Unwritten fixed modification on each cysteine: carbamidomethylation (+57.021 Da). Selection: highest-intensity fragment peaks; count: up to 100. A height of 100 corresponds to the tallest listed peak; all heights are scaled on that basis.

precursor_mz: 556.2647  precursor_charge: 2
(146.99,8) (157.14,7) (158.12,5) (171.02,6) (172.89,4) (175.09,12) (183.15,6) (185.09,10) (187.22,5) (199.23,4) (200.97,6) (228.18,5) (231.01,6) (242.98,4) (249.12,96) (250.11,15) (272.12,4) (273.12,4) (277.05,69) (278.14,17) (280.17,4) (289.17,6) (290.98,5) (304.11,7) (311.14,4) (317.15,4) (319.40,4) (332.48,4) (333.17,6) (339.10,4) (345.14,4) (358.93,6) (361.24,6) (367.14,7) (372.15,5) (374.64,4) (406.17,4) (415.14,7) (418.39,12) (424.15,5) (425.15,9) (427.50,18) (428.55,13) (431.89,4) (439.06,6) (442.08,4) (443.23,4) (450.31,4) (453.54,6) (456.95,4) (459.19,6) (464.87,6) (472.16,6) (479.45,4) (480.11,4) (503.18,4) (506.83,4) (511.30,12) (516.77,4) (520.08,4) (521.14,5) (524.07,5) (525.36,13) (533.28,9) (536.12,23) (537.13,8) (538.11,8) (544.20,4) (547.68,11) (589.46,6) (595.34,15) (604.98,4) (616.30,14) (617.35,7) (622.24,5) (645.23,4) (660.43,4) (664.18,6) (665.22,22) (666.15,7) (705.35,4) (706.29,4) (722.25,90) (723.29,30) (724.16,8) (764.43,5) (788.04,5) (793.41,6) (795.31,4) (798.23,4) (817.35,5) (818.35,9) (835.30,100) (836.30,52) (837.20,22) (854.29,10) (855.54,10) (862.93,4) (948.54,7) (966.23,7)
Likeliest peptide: YLLGESCNR
How sure: very high, 99%
Mods: only the fixed ones
Molecular formula: C46H74N14O16S
Monoisotopic mass: 1110.5128 Da
Precursor mass error: +1.8 ppm
Matched intensity: 51%
Bond coverage: 6 of 8
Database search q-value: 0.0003
Protein: pyridoxal kinase (HMPREF0389_00428, D6GS72)
Species: Filifactor alocis
Interpreted peaks:
y1	175.09
y2	289.17
y4	536.12
y5	665.22
y6	722.25
y7	835.30
y7 2+	418.39
b2	277.05
y2-NH3	272.12
y7-H2O	817.35
y7-NH3	818.35
b3-H2O	372.15
b6-H2O	645.23
a2	249.12
y4 13C	537.13
y5 13C	666.15
y6 13C	723.29
y7 13C	836.30

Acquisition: Material from Filifactor alocis was analysed. The sample: material: cells; medium: fastidious anaerobe agar; time: 3 days; extract: tryptic digest (PreOmics iST). The protein sample was treated with trypsin for digestion. Peptides were fragmented with HCD and the spectra were recorded on Orbitrap Fusion. Low-resolution MS/MS; allow 0.5 m/z on fragment masses.